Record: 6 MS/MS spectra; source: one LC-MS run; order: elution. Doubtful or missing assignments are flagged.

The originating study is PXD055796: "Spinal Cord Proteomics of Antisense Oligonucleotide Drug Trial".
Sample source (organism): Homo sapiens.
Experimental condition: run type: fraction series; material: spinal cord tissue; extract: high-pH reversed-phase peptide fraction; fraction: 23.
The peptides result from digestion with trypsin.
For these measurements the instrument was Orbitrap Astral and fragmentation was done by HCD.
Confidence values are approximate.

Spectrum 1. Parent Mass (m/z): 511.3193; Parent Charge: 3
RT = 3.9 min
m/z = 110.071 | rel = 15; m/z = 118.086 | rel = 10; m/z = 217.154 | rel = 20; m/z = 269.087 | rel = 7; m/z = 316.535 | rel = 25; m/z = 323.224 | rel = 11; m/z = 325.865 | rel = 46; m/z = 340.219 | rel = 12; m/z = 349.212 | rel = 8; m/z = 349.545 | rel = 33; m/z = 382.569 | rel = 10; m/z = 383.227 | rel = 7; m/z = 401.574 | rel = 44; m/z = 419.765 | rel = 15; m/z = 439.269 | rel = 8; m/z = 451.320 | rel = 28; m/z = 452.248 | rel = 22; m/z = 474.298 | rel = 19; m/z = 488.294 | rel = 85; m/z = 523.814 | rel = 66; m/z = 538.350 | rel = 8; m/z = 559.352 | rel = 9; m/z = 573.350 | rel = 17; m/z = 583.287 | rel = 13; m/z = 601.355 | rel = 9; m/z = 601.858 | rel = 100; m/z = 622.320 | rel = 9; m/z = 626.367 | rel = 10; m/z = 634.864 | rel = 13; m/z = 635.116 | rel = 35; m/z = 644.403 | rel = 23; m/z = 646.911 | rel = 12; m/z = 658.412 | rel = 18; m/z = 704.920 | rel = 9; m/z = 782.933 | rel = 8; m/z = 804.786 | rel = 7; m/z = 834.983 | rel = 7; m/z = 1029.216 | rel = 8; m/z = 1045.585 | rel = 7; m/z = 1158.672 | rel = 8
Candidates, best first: unknown

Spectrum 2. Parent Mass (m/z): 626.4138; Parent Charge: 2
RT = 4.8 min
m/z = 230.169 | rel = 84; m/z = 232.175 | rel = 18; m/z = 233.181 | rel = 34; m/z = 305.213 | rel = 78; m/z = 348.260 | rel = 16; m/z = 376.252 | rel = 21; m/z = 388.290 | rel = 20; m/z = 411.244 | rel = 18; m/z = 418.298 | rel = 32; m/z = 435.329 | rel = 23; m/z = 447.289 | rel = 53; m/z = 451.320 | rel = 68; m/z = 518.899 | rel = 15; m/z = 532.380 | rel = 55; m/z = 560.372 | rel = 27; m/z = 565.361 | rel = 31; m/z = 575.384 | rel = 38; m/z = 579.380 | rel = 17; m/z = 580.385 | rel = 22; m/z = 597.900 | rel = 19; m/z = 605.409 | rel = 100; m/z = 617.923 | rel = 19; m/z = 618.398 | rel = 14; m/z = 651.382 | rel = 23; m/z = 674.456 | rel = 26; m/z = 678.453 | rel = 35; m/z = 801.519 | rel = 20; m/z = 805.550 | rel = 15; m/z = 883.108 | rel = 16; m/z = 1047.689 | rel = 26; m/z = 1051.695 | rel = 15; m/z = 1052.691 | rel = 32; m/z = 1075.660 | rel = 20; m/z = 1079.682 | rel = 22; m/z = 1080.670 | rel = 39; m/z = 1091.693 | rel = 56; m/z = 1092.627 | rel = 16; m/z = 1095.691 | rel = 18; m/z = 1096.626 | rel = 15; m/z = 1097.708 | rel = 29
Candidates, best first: none found

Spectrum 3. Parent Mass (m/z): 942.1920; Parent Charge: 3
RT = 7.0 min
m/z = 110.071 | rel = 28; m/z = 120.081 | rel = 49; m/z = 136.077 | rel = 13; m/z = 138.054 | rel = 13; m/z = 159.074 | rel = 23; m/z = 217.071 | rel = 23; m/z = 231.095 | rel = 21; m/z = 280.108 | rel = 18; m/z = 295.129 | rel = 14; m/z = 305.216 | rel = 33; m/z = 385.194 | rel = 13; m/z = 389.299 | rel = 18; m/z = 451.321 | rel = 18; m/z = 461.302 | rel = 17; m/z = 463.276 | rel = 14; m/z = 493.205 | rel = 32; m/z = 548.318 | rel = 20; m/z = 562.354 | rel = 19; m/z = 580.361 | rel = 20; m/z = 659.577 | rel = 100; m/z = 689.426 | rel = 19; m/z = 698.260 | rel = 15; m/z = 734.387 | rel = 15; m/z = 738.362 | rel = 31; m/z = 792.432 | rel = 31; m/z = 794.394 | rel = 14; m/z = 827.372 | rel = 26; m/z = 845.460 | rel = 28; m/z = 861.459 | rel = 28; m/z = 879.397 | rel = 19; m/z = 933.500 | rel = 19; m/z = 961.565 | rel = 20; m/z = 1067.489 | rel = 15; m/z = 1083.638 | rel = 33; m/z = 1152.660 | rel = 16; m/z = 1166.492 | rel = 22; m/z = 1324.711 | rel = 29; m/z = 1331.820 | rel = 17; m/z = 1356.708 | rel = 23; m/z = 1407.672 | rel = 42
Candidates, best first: unidentified

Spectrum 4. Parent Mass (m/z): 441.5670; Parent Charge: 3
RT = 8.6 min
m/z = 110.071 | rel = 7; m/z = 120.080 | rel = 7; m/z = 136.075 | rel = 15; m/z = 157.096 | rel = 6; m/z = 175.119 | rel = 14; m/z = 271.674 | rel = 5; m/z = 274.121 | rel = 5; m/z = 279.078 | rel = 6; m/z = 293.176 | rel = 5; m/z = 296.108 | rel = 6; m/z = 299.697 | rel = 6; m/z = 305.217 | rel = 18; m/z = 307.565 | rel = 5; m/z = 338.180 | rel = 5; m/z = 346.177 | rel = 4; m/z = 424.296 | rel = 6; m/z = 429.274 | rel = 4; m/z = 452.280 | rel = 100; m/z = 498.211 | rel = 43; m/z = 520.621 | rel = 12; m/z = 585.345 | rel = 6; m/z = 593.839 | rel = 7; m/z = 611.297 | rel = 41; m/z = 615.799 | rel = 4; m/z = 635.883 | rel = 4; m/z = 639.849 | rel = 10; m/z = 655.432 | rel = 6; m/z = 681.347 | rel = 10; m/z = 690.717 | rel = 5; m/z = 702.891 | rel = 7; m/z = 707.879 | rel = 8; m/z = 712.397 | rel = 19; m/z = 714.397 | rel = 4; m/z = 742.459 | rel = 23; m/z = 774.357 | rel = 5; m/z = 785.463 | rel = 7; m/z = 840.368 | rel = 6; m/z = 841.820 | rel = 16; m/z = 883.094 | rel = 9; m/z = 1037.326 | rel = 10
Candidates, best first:
1. (+304.21)-FPYLC(+57.02)YR: 0.95
Mods: a TMTpro tag on the N-terminus and carbamidomethylation on C5
Error: -1.7 ppm
Bonds covered: 6 of 6
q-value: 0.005
Matched peaks: 120.080: immonium F, 136.075: immonium Y, 175.119: y1, 274.121: internal LC(+57.02), 338.180: y2, 452.280: b1, 498.211: y3, 611.297: y4, 712.397: b3, 774.357: y5

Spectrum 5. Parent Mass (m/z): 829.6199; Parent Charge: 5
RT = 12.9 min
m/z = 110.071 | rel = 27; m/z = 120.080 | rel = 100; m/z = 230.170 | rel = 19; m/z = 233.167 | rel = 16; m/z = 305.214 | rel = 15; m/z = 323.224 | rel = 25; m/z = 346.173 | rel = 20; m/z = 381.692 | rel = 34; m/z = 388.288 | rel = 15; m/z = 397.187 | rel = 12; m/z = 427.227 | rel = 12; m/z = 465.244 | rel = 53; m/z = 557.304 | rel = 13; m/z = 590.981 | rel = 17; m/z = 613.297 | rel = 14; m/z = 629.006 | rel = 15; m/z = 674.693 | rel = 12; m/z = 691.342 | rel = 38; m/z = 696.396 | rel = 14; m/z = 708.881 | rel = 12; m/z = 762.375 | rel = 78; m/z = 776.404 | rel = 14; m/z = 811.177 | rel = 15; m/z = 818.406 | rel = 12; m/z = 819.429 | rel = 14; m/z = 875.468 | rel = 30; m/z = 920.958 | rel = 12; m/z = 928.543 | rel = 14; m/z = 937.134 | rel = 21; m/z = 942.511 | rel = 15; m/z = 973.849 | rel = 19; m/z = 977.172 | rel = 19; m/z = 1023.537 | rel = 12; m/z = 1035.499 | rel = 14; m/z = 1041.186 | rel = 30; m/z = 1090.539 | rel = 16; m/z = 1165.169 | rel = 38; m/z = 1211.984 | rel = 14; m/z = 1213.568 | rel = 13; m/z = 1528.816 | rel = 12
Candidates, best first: not identified

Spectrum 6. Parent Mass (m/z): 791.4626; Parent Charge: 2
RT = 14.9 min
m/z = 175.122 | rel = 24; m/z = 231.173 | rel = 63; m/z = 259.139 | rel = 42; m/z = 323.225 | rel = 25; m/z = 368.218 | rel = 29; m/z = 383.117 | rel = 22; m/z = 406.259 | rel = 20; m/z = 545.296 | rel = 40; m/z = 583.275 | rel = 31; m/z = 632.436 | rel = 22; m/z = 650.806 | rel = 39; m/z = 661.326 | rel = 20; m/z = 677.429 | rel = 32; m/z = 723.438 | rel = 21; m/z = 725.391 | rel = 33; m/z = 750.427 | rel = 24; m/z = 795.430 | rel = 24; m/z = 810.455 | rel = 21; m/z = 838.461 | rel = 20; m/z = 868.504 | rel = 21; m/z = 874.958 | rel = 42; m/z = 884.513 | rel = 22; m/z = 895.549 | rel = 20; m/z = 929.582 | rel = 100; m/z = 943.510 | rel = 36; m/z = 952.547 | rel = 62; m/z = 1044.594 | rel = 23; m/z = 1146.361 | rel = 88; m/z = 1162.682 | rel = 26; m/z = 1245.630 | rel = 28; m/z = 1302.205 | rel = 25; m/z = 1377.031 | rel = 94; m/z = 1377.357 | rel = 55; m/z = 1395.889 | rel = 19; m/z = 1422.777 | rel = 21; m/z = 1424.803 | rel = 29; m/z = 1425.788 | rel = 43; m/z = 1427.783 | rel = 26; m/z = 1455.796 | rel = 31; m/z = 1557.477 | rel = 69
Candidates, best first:
1. (+304.21)-SFDALLIELTR: 0.45
2. anything else: 0.55
Matched peaks: 175.122: y1, 259.139: y2-NH3, 725.391: b4, 838.461: b5